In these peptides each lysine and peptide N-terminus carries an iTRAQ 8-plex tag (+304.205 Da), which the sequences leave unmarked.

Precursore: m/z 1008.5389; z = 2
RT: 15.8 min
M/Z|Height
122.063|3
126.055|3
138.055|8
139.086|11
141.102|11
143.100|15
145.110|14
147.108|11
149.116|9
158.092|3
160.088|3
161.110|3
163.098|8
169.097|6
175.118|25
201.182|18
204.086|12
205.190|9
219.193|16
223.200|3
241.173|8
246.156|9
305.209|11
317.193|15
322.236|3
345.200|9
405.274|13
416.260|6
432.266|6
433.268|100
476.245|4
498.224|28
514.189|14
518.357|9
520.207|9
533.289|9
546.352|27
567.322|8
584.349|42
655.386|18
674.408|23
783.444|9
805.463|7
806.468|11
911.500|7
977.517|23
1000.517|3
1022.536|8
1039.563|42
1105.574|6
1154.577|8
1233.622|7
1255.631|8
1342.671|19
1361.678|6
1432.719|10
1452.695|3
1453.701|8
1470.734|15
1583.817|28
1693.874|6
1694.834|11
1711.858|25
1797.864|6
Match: QLQSTDQQQAPAVAAR (confidence 0.99)
Modified residues: only the fixed ones | Mass error: -3.5 ppm | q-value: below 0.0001 | Neutral mass: 2015.063 Da | Residues whose order the peaks leave open: P11-A12
Peak labels: 141.102 is internal-AP-CO | 158.092 is y1-NH3 | 169.097 is internal-AP | 175.118 is y1 | 246.156 is y2 | 305.209 is cleaved tag | 317.193 is y3 | 405.274 is a1 | 416.260 is y4 | 433.268 is b1 | 518.357 is a2 | 546.352 is b2 | 567.322 is y6-NH3 | 584.349 is y6 | 655.386 is y7 | 674.408 is b3 | 783.444 is y8 | 911.500 is y9 | 977.517 is b6 | 1022.536 is y10-NH3 | 1039.563 is y10 | 1105.574 is b7 | 1154.577 is y11 | 1233.622 is b8 | 1255.631 is y12 | 1342.671 is y13 | 1361.678 is b9 | 1432.719 is b10 | 1452.695 is y14-H2O | 1453.701 is y14-NH3 | 1470.734 is y14 | 1583.817 is y15

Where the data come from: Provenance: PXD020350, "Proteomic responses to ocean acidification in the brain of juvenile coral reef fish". This one is from Acanthochromis polyacanthus. Experimental condition: material: whole brain; time: juvenile, 5 weeks old; extract: protein, tryptic peptides, SCX fractionated; mixed channels: control and elevated CO2 (short-term, long-term, inter-generational) for sensitive and tolerant parental phenotypes. Enzyme: trypsin. Note that the instrument was Q Exactive HF.